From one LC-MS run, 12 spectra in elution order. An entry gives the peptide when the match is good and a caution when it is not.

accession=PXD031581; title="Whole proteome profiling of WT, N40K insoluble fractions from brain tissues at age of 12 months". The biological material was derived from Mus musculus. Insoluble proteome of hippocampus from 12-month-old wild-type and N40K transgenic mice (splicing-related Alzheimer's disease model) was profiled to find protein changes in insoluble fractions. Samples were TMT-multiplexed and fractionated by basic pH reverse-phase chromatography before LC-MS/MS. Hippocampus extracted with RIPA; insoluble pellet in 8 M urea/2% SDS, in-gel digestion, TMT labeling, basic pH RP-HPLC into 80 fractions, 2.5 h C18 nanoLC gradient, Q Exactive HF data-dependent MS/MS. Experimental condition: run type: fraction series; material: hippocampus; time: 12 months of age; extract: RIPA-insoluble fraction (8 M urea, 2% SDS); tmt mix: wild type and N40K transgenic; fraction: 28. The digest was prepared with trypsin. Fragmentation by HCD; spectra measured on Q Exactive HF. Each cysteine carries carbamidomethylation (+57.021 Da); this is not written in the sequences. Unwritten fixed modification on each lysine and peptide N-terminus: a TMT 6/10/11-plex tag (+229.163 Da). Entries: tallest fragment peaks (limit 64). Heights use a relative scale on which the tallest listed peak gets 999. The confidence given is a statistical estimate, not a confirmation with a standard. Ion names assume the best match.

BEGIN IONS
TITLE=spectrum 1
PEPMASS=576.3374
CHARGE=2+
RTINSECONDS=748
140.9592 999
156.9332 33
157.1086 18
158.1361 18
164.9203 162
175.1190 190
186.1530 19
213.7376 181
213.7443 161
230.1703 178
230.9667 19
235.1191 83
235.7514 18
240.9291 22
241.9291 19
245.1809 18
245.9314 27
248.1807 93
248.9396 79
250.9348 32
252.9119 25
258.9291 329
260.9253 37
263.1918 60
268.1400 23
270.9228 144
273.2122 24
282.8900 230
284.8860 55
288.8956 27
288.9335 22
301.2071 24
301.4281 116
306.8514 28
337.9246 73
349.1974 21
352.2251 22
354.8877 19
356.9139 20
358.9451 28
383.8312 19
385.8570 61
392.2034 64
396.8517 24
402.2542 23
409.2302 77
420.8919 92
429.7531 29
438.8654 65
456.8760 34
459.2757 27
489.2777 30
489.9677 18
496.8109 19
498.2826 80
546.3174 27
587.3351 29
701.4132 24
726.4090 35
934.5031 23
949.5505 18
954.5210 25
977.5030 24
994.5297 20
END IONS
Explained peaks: 175.12 (y1 +R); 409.23 (y3 +PH); 301.21 (b1 +A); 402.25 (b2 +T); 459.28 (b3 +G); 587.34 (b4 +Q); 489.28 (b7++ +RPH); 157.11 (y1-H2O); 392.20 (y3-NH3); 726.41 (b5-NH3); 273.21 (a1); 230.17 (cleaved tag)
Peptide candidates:
* ATGQRPHR - 0.80

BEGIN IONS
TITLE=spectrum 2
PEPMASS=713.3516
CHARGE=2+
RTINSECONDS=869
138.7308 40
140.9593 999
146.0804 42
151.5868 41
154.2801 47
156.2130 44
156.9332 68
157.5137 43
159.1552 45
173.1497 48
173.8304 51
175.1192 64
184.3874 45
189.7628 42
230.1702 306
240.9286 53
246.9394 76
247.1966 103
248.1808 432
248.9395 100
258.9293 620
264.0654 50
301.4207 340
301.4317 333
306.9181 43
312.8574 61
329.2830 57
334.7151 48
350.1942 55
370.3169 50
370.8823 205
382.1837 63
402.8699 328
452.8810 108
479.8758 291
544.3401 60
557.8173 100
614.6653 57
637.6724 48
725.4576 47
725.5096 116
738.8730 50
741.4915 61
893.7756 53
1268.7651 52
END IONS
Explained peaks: nothing assigned
Peptide candidates: unknown

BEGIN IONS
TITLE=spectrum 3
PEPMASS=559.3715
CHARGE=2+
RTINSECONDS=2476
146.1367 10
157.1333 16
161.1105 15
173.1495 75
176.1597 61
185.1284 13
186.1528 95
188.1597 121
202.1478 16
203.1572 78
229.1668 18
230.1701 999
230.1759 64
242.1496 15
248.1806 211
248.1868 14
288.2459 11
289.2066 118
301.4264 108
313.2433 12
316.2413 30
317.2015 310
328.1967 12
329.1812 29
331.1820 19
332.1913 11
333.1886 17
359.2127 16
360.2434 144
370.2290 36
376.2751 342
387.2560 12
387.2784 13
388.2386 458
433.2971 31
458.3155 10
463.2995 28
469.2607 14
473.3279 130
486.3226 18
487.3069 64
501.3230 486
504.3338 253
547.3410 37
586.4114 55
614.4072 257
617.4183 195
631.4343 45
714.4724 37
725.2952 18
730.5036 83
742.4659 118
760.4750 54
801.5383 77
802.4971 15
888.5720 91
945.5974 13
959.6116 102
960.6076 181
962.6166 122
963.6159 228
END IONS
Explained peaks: 376.28 (y1 +K); 433.30 (y2 +G); 504.33 (y3 +A); 617.42 (y4 +L); 730.50 (y5 +L); 801.54 (y6 +A); 317.20 (b1 +S); 388.24 (b2 +A); 501.32 (b3 +L); 614.41 (b4 +L); 742.47 (b6 +AG); 486.32 (y3-H2O); 487.31 (y3-NH3); 370.23 (b2-H2O); 289.21 (a1); 360.24 (a2); 473.33 (a3); 586.41 (a4); 714.47 (a6); 157.13 (internal AL-CO); 185.13 (internal AL); 242.15 (internal LAG); 230.17 (cleaved tag)
Peptide candidates:
* SALLAGK - 0.35
* ASLLAGK - 0.30
These differ by one swap of neighbours.

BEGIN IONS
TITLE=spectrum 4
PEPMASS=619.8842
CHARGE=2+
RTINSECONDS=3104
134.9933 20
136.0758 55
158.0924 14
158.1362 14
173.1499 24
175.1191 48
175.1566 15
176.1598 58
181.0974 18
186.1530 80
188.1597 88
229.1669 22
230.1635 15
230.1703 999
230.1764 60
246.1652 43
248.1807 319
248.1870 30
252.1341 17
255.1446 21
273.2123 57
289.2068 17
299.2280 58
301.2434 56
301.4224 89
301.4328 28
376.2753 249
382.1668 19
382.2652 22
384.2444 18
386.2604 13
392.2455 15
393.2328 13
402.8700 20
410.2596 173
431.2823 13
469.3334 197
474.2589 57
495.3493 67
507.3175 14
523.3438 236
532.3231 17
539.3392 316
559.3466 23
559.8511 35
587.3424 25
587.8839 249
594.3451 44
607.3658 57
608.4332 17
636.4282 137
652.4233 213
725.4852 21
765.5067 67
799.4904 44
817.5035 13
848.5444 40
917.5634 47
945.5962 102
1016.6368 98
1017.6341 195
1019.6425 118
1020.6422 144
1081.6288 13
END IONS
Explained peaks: nothing assigned
Peptide candidates: no peptide assigned

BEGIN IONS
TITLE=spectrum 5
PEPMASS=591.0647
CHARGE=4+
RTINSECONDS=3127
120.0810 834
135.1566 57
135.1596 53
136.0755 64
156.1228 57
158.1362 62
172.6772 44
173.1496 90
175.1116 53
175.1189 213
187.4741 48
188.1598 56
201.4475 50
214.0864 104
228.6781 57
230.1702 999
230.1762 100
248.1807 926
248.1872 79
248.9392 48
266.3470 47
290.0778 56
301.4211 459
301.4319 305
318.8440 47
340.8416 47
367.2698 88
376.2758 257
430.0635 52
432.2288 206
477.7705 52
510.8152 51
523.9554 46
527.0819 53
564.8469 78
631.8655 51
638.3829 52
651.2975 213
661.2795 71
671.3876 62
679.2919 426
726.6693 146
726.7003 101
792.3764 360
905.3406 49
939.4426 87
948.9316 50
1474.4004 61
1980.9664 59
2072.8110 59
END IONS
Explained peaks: 376.28 (y1 +K); 367.27 (y2++ +K); 564.85 (y6++); 638.38 (y7++ +F); 523.96 (y9+++ +FM[Oxidation]); 432.23 (b2 +SD); 679.29 (b4 +CS); 792.38 (b5 +L); 939.44 (b6 +F); 661.28 (b4-H2O); 651.30 (a4); 120.08 (immonium F); 230.17 (cleaved tag)
Peptide candidates:
* SDCSLFM[Oxidation]FGSHNKK - 0.95
Calculated monoisotopic mass: 2360.2226 Da | Intensity explained: 48% | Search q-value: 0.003 | Species: Mus musculus

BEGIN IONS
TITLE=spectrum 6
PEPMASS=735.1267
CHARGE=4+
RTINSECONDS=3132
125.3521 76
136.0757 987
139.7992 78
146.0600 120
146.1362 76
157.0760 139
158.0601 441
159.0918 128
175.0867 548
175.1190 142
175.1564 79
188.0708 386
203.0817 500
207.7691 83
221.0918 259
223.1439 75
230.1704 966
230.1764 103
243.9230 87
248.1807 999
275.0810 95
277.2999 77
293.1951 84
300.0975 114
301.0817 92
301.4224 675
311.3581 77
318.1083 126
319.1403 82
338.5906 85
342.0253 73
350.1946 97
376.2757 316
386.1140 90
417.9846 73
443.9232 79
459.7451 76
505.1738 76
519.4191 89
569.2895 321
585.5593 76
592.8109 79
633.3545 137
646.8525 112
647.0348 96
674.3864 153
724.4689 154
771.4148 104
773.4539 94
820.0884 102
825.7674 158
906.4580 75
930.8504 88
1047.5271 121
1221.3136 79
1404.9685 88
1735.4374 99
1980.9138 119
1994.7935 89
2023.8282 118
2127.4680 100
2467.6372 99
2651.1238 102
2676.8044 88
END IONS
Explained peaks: nothing assigned
Peptide candidates: no confident match

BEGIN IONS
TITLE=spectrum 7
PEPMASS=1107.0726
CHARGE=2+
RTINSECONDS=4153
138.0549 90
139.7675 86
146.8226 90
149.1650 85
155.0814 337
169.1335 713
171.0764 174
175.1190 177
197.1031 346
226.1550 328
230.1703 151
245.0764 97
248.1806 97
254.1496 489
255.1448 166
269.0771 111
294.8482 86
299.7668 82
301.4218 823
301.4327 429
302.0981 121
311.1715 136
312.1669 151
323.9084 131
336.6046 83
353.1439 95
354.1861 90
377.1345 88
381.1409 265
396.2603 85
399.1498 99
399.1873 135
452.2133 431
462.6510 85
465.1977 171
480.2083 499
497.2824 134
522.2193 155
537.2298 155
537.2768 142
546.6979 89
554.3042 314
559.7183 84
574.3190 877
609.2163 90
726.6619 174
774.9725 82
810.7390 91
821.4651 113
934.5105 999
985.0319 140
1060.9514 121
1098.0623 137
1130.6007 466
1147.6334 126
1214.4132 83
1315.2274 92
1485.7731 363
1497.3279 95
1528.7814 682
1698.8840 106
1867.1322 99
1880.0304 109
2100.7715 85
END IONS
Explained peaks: nothing assigned
Peptide candidates: no reliable match

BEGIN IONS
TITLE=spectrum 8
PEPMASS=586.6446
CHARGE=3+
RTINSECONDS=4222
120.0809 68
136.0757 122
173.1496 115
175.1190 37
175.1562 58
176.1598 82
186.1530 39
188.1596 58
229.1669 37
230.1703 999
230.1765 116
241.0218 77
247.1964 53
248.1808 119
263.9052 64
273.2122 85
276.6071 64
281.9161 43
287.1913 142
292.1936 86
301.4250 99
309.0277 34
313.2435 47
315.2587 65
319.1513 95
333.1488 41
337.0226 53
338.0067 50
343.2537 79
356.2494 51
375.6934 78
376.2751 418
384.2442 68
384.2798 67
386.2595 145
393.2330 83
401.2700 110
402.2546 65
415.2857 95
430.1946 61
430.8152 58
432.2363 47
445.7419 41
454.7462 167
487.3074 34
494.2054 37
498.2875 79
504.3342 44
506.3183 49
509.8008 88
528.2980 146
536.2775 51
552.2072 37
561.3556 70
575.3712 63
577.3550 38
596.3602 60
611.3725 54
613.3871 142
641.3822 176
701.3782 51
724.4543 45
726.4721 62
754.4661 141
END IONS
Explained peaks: nothing assigned
Peptide candidates: unidentified

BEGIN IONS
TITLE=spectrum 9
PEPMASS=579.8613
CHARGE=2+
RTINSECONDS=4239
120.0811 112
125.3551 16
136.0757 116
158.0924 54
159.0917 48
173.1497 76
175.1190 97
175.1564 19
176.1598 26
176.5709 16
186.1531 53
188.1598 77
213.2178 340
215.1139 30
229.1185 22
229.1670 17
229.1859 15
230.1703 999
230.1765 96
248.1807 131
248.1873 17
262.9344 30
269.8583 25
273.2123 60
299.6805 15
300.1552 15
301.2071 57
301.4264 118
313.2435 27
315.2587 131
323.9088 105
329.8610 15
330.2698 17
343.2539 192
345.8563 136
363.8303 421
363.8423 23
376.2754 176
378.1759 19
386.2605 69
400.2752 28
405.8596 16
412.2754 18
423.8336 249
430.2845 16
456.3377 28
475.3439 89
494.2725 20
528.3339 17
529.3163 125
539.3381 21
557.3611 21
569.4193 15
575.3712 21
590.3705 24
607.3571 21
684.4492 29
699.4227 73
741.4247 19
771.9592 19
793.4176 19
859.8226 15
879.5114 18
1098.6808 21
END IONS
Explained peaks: nothing assigned
Peptide candidates: none found

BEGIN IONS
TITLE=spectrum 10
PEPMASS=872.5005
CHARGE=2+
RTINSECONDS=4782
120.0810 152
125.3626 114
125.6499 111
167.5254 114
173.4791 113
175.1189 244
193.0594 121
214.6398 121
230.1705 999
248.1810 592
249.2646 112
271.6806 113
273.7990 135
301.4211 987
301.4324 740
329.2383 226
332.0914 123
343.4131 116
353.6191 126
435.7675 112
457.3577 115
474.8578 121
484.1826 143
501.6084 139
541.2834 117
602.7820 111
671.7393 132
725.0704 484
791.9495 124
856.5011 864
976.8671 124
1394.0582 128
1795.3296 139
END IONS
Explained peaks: nothing assigned
Peptide candidates: no reliable match

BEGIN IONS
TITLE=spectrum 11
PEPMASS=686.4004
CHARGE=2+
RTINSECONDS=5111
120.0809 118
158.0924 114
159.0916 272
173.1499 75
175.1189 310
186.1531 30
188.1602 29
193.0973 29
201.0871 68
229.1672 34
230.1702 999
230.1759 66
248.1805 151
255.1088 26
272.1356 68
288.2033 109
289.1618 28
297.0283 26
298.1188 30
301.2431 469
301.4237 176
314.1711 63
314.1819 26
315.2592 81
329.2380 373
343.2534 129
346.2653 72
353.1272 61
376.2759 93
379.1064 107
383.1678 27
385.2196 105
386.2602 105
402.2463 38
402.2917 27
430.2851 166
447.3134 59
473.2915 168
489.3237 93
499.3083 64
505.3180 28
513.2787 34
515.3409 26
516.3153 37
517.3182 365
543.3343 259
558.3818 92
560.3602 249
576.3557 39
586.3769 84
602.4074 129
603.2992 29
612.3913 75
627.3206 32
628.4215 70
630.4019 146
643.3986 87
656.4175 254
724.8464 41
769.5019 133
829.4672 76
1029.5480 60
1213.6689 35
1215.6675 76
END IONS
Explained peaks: 175.12 (y1 +R); 289.16 (y2 +N); 603.30 (y4 +WQ); 829.47 (y6 +II); 1029.55 (y8 +AE); 343.25 (b1 +L); 543.33 (b3 +AE); 656.42 (b4 +I); 769.50 (b5 +I); 158.09 (y1-NH3); 272.14 (y2-NH3); 315.26 (a1); 515.34 (a3); 628.42 (a4); 314.17 (internal AEI); 159.09 (immonium W); 230.17 (cleaved tag)
Peptide candidates:
* LAEIIWQNR - 0.80

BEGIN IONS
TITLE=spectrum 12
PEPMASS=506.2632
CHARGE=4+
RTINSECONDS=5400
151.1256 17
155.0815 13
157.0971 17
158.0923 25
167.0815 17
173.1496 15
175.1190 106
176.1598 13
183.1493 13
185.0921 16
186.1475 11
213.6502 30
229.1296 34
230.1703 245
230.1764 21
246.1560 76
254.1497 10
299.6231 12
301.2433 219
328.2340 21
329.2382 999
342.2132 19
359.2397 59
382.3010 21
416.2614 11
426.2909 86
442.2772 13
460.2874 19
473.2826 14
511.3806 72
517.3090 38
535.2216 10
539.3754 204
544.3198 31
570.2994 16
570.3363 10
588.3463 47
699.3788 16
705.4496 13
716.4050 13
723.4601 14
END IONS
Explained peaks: nothing assigned
Peptide candidates: no confident match